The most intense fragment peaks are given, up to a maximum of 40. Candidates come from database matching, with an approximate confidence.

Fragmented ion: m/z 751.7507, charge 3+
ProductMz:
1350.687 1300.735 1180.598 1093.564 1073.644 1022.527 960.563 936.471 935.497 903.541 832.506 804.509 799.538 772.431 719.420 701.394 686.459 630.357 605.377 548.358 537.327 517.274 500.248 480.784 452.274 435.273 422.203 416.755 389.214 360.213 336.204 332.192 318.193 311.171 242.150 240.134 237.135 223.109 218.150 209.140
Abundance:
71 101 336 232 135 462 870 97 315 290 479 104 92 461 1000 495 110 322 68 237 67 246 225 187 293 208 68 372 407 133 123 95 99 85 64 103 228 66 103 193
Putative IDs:
  HVVVIGGGLAGLSASYAALQGNAK - 99%
Formula: C100H165N29O30
Calculated monoisotopic mass: 2252.2277 Da
Precursor mass error: +1.1 ppm
Matched intensity: 93%
Source protein: fumarate reductase (NADH) (M513_05825, A0A085NAE4)
Protein positions: 32-55
Taxon: Trichuris suis
Neutral mass: 2252.230 Da
Order not shown by the fragments: H1-V2, A23-K24
Assignments:
- 209.140: a2
- 218.150: y2
- 237.135: b2
- 242.150: internal LQ
- 318.193: b3-18
- 332.192: y3
- 336.204: b3
- 360.213: b8^2
- 389.214: y4
- 416.755: b9^2
- 435.273: b4
- 452.274: b10^2
- 480.784: b11^2
- 500.248: y5-17
- 517.274: y5
- 537.327: b12^2
- 548.358: b5
- 605.377: b6
- 630.357: y6
- 701.394: y7
- 719.420: b8
- 772.431: y8
- 804.509: a9
- 832.506: b9
- 903.541: b10
- 935.497: y9
- 960.563: b11
- 1022.527: y10
- 1073.644: b12
- 1093.564: y11
- 1180.598: y12
- 1300.735: b15-18

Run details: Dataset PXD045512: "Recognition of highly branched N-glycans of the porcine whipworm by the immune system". The sample analysed here came from Trichuris suis. The digesting enzyme was trypsin. Acquired on Q Exactive.